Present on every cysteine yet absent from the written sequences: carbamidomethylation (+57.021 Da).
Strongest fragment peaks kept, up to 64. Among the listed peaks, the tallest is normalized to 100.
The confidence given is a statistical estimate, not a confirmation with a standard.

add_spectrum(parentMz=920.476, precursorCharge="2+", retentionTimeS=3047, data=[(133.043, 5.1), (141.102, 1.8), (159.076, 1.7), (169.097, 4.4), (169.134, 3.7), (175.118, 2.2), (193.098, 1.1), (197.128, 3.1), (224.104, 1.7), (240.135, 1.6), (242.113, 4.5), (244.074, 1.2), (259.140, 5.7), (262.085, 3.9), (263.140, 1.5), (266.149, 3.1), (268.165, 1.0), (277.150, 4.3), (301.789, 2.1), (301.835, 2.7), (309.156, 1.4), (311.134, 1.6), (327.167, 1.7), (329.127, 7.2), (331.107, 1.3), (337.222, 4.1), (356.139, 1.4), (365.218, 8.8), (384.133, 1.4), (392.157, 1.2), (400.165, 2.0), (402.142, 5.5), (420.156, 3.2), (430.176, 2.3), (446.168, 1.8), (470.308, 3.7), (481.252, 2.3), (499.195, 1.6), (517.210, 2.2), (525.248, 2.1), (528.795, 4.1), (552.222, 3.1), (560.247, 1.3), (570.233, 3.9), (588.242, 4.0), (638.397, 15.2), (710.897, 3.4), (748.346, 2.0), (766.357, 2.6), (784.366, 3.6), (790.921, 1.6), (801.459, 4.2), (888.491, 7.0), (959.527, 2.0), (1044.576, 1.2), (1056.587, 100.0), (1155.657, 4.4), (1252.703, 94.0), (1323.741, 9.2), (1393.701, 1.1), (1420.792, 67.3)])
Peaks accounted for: 175.118 y1 | 470.308 y4 | 638.397 y6 | 801.459 y7 | 888.491 y8 | 959.527 y9 | 1056.587 y10 | 528.795 y10 2+ | 1155.657 y11 | 1252.703 y12 | 1323.741 y13 | 1420.792 y14 | 710.897 y14 2+ | 790.921 y15 2+ | 159.076 b2 | 420.156 b4 | 517.210 b5 | 588.242 b6 | 784.366 b8 | 242.113 b3-H2O | 402.142 b4-H2O | 499.195 b5-H2O | 570.233 b6-H2O | 766.357 b8-H2O | 392.157 a4 | 560.247 a6 | 141.102 int. PA-CO | 169.097 int. PA | 169.134 int. PV-CO | 197.128 int. PV | 244.074 int. TC-H2O | 262.085 int. TC | 266.149 int. PAP | 268.165 int. APV | 329.127 int. CPA | 365.218 int. PAPV | 430.176 int. TCPA | 446.168 int. STCP | 133.043 immonium C(cam)
Peptide: ASTCPAPVPASYPAPVVR [0.99]
PTMs: only the fixed ones; Theoretical neutral mass: 1838.9349 Da; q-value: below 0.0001; Protein match: Pyrroloquinoline quinone-dependent pyranose dehydrogenase beta-propeller domain-containing protein (SMACR_00649, A0A8S8ZSQ1); Location: 21-38; Order not fixed by the main ion series: A1-S2, P13-A14, P15-V17

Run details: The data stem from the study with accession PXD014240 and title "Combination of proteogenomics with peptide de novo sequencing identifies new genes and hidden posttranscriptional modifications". Source organism: Sordaria macrospora. Sample details: strain: R19027 (wild type); genotype: wild type; genome: PRJNA391581; material: mycelium; time: 7 days; medium: BMM liquid medium; method: trypsin digestion, pH 8. Protease: trypsin.